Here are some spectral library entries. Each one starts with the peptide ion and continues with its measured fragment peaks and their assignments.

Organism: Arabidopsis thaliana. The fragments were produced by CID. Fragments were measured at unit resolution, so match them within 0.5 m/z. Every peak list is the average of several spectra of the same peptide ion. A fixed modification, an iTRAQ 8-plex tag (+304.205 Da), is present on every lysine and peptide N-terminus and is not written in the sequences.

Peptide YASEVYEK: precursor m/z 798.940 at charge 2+
626.47 ... 165 [b3]
737.47 ... 161 [b4-H2O]
743.52 ... 561 [y3]
842.55 ... 372 [y4]
971.60 ... 181 [y5]
1129.66 ... 1000 [y7]
1130.67 ... 389 [y7 isotope]
1146.68 ... 683 [b7]
1147.65 ... 301 [b7 isotope]
1275.75 ... 103
1377.90 ... 292
1378.80 ... 571
1379.78 ... 303
Probability: 0.99